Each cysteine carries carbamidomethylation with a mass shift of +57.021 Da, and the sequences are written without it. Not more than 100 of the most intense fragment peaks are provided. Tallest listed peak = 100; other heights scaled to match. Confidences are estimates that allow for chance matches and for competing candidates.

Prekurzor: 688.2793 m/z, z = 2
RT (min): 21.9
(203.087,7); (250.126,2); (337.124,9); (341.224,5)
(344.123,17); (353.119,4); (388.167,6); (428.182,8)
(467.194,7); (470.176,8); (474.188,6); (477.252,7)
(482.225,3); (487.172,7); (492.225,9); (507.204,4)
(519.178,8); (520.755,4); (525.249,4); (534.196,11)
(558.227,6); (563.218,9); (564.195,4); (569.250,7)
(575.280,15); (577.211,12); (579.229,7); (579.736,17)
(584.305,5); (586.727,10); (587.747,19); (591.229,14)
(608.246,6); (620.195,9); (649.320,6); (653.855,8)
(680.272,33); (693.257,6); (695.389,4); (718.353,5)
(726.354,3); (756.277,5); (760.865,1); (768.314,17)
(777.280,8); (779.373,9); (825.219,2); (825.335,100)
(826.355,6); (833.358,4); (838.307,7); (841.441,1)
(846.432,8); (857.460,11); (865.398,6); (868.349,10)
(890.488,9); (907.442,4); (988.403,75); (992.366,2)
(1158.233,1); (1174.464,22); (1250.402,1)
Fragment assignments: [(482.225, "y4"), (768.314, "y7 +GND"), (825.335, "y8 +G"), (988.403, "y9 +Y"), (1174.464, "y10 +W"), (587.747, "y10++"), (388.167, "b3 +SNW"), (608.246, "b5 +YG"), (579.229, "y10-NH3++"), (534.196, "b4-NH3"), (591.229, "b5-NH3"), (344.123, "internal GGND")]
Putative peptide: SNWYGGNDYGDK, probability 0.85
Formula: C60H78N16O22 | Calculated mass: 1374.5477 Da | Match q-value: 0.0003 | Protein match: Small ribosomal subunit protein uS3 (rpsC, A5FMZ4) | Taxon: Flavobacterium johnsoniae | Precursor neutral mass: 1374.544 Da | Cleavage: one end was not made by the enzyme

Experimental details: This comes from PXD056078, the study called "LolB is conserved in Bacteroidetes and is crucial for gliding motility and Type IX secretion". This sample is of Flavobacterium johnsoniae origin. The protease here was trypsin. Instrument | timsTOF Pro.